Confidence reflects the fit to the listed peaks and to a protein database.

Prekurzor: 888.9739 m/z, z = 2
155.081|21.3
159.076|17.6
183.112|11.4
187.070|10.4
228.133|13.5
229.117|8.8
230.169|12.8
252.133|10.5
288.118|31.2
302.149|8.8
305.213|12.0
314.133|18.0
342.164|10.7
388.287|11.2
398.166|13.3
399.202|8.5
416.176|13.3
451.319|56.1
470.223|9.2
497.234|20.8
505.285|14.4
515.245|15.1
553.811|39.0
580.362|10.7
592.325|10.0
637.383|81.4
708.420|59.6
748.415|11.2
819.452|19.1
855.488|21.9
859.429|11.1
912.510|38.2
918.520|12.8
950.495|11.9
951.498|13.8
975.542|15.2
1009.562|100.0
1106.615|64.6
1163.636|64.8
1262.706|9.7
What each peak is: y1 +K(tmtpro) at 451.319, y2 +E at 580.362, y3 +G at 637.383, y4 +A at 708.420, y5 +F at 855.488, y6 +G at 912.510, y7 +P at 1009.562, y8 +P at 1106.615, y8 2+ at 553.811, y9 +G at 1163.636, y10 +V at 1262.706, b2 +TG at 159.076, b3 +E at 288.118, b6 +VGA at 515.245, b6-H2O at 497.234, internal GP at 155.081, internal GE at 187.070, internal VGA at 228.133, internal EV at 229.117, internal GPP at 252.133, internal PGF at 302.149, internal PPGF at 399.202, cleaved tag at 305.213
Best match: TGEVGAVGPPGFAGEK(tmtpro)
ID confidence: 99%
Modified residues: a TMTpro tag on K16
Elemental formula: C73[13C]7H126N18[15N]2O25
Theoretical neutral mass: 1775.9379 Da
Precursor error: -2.6 ppm
Intensity explained: 77%
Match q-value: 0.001
Protein: Collagen alpha-2(I) chain (COL1A2, P08123)
Residues whose order the peaks leave open: T1-G2, V4-A6

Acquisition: Species: Homo sapiens. Sample details: strain: IMR-90; material: lung fibroblast culture supernatant (secretome); method: TMT multiplexed, Orbitrap Fusion Lumos; extract: tryptic peptides. Peptides were generated by digestion with trypsin.